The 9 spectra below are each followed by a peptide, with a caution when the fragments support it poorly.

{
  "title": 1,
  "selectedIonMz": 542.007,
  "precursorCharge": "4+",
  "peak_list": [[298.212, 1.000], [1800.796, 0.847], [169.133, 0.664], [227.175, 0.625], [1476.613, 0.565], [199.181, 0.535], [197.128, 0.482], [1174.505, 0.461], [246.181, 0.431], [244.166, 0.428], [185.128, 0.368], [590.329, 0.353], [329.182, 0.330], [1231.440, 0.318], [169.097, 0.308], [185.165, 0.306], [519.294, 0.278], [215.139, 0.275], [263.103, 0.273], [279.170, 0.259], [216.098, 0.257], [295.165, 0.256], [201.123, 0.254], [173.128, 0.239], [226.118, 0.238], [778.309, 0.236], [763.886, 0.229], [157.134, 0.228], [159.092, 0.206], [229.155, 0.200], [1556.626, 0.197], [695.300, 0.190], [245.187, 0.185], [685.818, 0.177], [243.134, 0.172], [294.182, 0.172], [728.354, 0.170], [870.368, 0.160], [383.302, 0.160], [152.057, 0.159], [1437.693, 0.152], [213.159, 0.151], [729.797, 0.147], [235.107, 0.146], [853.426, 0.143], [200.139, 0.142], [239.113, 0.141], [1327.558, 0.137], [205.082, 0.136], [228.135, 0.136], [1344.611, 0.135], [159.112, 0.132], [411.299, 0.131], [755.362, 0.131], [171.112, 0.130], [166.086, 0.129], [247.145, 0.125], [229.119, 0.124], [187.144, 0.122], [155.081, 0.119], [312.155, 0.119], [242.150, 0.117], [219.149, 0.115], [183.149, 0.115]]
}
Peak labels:
| m/z | ion |
|---|---|
| 246.18 | y2 +VK |
| 695.30 | y13++ |
| 1476.61 | y14 +S |
| 1800.80 | y18 |
| 169.10 | b2 +AP |
| 519.29 | b6 |
| 590.33 | b7 +A |
| 229.16 | y2-NH3 |
| 226.12 | internal PGA |
| 228.14 | internal GAV |
| 294.18 | internal PPV |
Leading candidate: APPVPGAVSGGSGEVDELFDVK with a calcium ion in place of two protons (+37.947 Da); the site is not settled (low, 40%)

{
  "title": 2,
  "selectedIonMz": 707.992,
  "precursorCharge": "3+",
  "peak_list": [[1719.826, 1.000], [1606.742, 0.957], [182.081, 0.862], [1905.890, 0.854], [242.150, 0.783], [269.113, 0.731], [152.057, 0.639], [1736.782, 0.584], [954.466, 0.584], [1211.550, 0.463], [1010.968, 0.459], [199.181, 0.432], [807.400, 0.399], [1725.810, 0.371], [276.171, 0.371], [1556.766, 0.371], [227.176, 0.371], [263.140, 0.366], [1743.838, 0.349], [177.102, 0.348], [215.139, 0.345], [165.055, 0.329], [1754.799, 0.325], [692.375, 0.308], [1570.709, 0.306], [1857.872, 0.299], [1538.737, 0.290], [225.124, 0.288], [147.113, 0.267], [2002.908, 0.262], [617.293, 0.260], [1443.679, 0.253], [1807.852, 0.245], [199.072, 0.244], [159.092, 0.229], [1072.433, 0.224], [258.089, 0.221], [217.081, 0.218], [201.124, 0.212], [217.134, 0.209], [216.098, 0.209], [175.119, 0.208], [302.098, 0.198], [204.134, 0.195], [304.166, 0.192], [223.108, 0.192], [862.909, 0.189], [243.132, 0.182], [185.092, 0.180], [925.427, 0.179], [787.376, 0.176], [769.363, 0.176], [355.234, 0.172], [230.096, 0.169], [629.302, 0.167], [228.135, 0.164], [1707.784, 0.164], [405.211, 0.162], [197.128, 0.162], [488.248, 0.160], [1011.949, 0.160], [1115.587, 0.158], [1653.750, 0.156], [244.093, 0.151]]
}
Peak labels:
| m/z | ion |
|---|---|
| 175.12 | y1 +R |
| 692.38 | y6 |
| 807.40 | y7 +D |
| 954.47 | y8 +F |
| 1211.55 | y10 +PC(cam) |
| 304.17 | b2 +(cam)-FV |
| 405.21 | b3 +T |
| 488.25 | b4-H2O |
| 617.29 | b5-H2O |
| 177.10 | a1 |
| 276.17 | a2 |
Leading candidate: (cam)-FVTTEFEPC(cam)FDAADFIR (very low, 35%)

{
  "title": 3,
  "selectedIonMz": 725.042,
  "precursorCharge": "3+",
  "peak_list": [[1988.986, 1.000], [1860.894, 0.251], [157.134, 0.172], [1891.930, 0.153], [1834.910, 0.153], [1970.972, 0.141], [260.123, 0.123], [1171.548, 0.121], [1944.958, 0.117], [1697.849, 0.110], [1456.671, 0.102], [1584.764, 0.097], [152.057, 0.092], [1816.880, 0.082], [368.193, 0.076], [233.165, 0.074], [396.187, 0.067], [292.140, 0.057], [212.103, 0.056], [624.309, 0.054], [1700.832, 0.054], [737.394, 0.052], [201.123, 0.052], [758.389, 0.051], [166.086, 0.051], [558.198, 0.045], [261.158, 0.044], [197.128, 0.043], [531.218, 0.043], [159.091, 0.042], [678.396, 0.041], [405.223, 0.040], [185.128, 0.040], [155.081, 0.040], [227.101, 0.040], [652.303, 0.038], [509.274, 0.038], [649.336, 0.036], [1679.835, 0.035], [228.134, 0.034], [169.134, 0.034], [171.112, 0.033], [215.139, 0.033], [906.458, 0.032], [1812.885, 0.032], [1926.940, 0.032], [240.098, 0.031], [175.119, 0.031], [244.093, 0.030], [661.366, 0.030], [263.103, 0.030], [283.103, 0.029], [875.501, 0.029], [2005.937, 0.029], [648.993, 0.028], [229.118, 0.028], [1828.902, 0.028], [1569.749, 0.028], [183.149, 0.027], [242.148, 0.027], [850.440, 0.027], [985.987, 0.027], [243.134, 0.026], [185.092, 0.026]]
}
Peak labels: no ion series assigned
Leading candidate: unassigned

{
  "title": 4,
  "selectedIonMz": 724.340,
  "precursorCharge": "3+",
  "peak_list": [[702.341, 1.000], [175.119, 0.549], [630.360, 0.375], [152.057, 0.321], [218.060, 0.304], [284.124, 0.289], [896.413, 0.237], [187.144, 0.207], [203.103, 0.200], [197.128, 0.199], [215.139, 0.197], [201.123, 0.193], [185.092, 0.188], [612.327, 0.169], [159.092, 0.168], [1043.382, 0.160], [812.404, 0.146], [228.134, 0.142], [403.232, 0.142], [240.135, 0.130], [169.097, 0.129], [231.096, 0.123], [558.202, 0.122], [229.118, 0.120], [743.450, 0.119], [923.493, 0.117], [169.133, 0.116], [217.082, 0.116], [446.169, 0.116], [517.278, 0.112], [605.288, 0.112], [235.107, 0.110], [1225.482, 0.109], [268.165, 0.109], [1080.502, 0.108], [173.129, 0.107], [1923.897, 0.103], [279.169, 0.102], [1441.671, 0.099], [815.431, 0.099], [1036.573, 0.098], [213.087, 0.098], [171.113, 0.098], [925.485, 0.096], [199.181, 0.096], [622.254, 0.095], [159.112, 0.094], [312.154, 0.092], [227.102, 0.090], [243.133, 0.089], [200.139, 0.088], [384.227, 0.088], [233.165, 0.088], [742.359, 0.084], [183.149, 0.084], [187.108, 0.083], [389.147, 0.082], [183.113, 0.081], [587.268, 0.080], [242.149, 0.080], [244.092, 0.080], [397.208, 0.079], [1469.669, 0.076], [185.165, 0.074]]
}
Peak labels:
| m/z | ion |
|---|---|
| 175.12 | y1 +R |
| 403.23 | y3 +ID |
| 605.29 | y5 +SD |
| 702.34 | y6 +P |
| 815.43 | y7 +L |
| 742.36 | y13++ |
| 231.10 | b2 +TE |
| 1043.38 | b9 |
| 1469.67 | b13 |
| 1923.90 | y17-NH3 |
| 213.09 | b2-H2O |
| 1225.48 | b11-H2O |
| 203.10 | a2 |
| 1441.67 | a13 |
Leading candidate: TEQLTDSTEISLLPSDIDR, carrying a calcium ion in place of two protons (+37.947 Da) at an undetermined site (low, 40%)

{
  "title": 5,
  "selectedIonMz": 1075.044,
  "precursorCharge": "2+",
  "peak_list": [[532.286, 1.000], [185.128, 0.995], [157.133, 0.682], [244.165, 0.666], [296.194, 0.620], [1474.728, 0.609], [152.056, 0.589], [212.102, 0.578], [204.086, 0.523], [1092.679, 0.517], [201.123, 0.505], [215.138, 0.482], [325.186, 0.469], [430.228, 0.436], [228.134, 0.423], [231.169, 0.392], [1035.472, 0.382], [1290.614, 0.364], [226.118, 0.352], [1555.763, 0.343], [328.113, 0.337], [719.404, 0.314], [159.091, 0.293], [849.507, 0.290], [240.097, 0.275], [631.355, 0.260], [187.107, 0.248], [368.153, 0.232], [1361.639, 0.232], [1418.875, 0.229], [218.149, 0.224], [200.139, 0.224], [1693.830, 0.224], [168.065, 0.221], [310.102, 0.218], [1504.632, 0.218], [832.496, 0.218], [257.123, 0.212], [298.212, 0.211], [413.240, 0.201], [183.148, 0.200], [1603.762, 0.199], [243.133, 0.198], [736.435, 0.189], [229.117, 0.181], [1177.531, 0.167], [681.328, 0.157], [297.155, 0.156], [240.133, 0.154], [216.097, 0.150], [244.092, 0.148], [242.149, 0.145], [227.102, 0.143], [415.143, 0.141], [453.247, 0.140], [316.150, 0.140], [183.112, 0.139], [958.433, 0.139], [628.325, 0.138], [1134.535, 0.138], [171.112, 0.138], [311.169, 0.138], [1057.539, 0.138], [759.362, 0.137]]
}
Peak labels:
| m/z | ion |
|---|---|
| 231.17 | y2 +VL |
| 185.13 | b2 +AL |
| 298.21 | b3 +L |
| 413.24 | b4 +D |
| 628.33 | b6 +SQ |
| 1290.61 | b11 |
| 1361.64 | b12 +A |
| 681.33 | b12++ |
| 1474.73 | b13 +I |
| 1603.76 | b14 +E |
| 157.13 | a2 |
| 316.15 | internal LDS |
Leading candidate: ALLDSQFSYQHAIEESVVL (high, 99%)
Modified residues: none | Chemical formula: C97H149N23O32 | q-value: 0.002 | Source protein: Eukaryotic translation initiation factor 3 subunit H (Eif3h, Q91WK2) | Cleavage: one end was not made by the enzyme

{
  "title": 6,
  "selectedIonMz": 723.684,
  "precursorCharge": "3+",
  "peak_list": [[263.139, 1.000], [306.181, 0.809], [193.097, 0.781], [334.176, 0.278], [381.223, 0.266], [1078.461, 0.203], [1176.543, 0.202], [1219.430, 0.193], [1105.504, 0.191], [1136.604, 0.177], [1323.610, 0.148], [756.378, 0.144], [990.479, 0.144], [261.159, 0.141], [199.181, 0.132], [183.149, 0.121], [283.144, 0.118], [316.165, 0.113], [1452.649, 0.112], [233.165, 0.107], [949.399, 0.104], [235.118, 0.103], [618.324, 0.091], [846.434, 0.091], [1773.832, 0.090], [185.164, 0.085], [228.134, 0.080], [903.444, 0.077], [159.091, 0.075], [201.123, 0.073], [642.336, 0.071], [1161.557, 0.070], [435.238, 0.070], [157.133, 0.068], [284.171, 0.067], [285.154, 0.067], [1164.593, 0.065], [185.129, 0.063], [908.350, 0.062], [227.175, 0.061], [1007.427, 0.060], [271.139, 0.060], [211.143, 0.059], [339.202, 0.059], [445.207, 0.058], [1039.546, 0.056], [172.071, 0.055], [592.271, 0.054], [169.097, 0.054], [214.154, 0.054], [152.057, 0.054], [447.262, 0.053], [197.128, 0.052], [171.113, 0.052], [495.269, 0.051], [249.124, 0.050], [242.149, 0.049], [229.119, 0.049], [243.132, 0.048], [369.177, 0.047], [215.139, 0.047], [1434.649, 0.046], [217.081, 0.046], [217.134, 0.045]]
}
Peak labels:
| m/z | ion |
|---|---|
| 284.17 | y2 +HK |
| 381.22 | y3 +P |
| 495.27 | y4 +N |
| 642.34 | y5 +F |
| 756.38 | y6 +N |
| 903.44 | y7 +F |
| 990.48 | y8 +S |
| 1105.50 | y9 +D |
| 1176.54 | y10 +A |
| 1323.61 | y11 +F |
| 1452.65 | y12 +E |
| 334.18 | b2 +(cam)-YL |
| 447.26 | b3 +L |
| 618.32 | b5 +NG |
| 846.43 | b7 +VE |
| 1434.65 | y12-H2O |
| 316.17 | b2-H2O |
| 1161.56 | b10-H2O |
| 193.10 | a1 |
| 306.18 | a2 |
| 172.07 | internal NG |
| 199.18 | internal LL-CO |
| 201.12 | internal VE-CO |
| 227.18 | internal LL |
| 228.13 | internal LN |
| 229.12 | internal VE |
| 235.12 | internal PH |
| 271.14 | internal NGV |
| 285.15 | internal LNG |
Leading candidate: (cam)-YLLNGVEFADSFNFNPHK (medium, 75%)

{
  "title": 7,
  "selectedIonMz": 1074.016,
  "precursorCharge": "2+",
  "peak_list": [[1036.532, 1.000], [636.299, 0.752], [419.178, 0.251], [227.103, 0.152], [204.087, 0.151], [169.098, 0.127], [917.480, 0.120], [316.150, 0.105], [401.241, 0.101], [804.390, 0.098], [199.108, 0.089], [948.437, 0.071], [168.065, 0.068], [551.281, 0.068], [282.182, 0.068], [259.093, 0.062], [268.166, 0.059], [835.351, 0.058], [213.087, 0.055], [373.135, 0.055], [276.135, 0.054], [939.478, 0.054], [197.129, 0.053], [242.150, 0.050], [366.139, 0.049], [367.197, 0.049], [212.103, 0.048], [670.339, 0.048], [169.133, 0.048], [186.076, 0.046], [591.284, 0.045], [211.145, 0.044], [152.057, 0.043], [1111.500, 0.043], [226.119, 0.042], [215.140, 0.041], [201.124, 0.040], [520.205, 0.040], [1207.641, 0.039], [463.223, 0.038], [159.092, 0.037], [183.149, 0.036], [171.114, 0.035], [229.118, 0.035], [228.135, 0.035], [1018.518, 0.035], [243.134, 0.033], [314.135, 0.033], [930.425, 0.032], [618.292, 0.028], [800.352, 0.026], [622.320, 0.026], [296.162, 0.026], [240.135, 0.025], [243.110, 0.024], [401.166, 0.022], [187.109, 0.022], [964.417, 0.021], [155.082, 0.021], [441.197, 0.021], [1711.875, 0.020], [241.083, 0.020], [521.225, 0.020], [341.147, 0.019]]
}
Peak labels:
| m/z | ion |
|---|---|
| 401.24 | y4 |
| 670.34 | y7 +GPD |
| 939.48 | y10 +PTA |
| 1036.53 | y11 +P |
| 316.15 | b3 +SDL |
| 463.22 | b4 +F |
| 591.28 | b5 +Q |
| 835.35 | b7 +ED |
| 948.44 | b8 +L |
| 1111.50 | b9 +Y |
| 215.14 | y2-H2O |
| 1018.52 | y11-H2O |
| 930.43 | b8-H2O |
| 226.12 | internal AGP |
| 282.18 | internal PAL |
| 296.16 | internal PPT |
| 341.15 | internal AGPD |
| 367.20 | internal PPTA |
| 373.14 | internal QED |
| 520.21 | internal FQED |
| 521.23 | internal EDLY |
Leading candidate: SDLFQEDLYPPTAGPDPALT (fairly high, 90%)
Modified residues: none | Chemical formula: C97H143N21O34 | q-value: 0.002 | Source protein: Coronin-1A (Coro1a, O89053) | Cleavage: one end was not made by the enzyme

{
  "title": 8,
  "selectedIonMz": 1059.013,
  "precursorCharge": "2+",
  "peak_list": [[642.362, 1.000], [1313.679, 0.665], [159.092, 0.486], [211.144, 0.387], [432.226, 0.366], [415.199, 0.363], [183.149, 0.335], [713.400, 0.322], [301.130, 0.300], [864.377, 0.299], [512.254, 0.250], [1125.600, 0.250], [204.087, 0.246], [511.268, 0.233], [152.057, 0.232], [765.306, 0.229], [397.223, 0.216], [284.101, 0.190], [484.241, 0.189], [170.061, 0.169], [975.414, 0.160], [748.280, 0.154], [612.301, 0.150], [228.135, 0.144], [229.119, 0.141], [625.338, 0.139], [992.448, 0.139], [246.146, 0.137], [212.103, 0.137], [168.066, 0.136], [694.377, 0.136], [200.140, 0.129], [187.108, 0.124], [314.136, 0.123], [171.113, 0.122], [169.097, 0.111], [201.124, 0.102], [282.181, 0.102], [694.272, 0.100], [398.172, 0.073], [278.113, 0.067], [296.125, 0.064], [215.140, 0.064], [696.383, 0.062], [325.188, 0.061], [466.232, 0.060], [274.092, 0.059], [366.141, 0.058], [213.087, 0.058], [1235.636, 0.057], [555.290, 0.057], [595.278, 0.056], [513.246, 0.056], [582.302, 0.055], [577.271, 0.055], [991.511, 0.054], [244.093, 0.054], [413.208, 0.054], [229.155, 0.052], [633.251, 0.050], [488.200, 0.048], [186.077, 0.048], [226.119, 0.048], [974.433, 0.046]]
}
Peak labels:
| m/z | ion |
|---|---|
| 246.15 | y2 +NL |
| 432.23 | y3 +W |
| 642.36 | y5 +PI |
| 713.40 | y6 +A |
| 1125.60 | y10 |
| 171.11 | b2 +AV |
| 488.20 | b5 +DDS |
| 765.31 | b7 +YN |
| 864.38 | b8 +V |
| 228.14 | y2-H2O |
| 229.12 | y2-NH3 |
| 415.20 | y3-NH3 |
| 625.34 | y5-NH3 |
| 1235.64 | y11-H2O |
| 633.25 | b6-H2O |
| 748.28 | b7-NH3 |
| 974.43 | b9-H2O |
| 975.41 | b9-NH3 |
| 169.10 | internal AP |
| 183.15 | internal PI-CO |
| 201.12 | internal TV |
| 211.14 | internal PI |
| 213.09 | internal PD |
| 226.12 | internal QP |
| 278.11 | internal YN |
| 282.18 | internal API |
| 296.13 | internal PDT-H2O |
| 301.13 | internal WN |
| 314.14 | internal PDT |
| 325.19 | internal VQP |
| 397.22 | internal PIW |
| 413.21 | internal PDTV |
| 484.24 | internal PDTVA |
| 511.27 | internal PIWN |
| 159.09 | immonium W |
Leading candidate: AVDDSYNVQPDTVAPIWNL (high, 99%)
Modified residues: none | Chemical formula: C95H141N23O32 | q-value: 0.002 | Source protein: Sulfite oxidase, mitochondrial (Suox, Q8R086) | Cleavage: one end was not made by the enzyme

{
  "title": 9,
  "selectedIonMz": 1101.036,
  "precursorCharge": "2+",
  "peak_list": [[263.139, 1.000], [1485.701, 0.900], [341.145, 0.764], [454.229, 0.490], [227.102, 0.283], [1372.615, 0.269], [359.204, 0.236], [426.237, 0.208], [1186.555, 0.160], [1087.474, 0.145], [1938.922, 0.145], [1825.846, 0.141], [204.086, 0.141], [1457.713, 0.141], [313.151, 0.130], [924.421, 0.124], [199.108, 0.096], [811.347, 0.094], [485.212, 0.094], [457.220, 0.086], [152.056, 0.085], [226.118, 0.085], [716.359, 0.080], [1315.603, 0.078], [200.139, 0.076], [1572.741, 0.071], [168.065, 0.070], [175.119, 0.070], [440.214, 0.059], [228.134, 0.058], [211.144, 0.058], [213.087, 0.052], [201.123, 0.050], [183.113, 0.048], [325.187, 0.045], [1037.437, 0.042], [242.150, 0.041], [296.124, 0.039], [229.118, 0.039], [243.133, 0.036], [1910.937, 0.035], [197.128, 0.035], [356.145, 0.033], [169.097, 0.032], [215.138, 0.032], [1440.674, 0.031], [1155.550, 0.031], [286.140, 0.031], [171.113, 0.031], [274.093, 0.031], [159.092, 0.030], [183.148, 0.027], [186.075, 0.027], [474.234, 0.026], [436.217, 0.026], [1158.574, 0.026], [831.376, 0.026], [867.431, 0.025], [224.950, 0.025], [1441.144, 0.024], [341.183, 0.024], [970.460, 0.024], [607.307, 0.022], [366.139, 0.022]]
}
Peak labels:
| m/z | ion |
|---|---|
| 263.14 | y2 +PF |
| 716.36 | y6 |
| 485.21 | b4 |
| 811.35 | b7 +PND |
| 924.42 | b8 +L |
| 1087.47 | b9 +Y |
| 1186.56 | b10 +V |
| 1315.60 | b11 +E |
| 1372.62 | b12 +G |
| 1485.70 | b13 +L |
| 1825.85 | b16 +PEN |
| 1938.92 | b17 +I |
| 457.22 | a4 |
| 1457.71 | a13 |
| 1910.94 | a17 |
| 171.11 | internal GL |
| 183.15 | internal LP-CO |
| 199.11 | internal PE-CO |
| 200.14 | internal NI-CO |
| 201.12 | internal DL-CO |
| 211.14 | internal LP |
| 227.10 | internal PE |
| 228.13 | internal NI |
| 229.12 | internal DL |
| 286.14 | internal VEG |
| 325.19 | internal NIP |
| 341.15 | internal PEN |
| 440.21 | internal PNDL |
| 454.23 | internal LPEN |
Leading candidate: FEAHPNDLYVEGLPENIPF (high, 99%)
Modified residues: none | Chemical formula: C103H145N23O31 | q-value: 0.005 | Source protein: General transcription factor II-I (Gtf2i, Q9ESZ8) | Cleavage: one end was not made by the enzyme

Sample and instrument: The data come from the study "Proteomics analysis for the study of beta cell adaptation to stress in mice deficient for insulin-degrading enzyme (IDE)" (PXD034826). In terms of species, the sample is from Mus musculus. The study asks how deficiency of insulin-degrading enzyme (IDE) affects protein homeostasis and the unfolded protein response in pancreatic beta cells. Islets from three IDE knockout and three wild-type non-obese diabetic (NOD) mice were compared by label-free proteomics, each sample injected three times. Proteins were subjected to digestion with trypsin. The spectra were recorded on timsTOF. Fragment peaks have been charge-reduced to 1+ wherever their charge could be determined.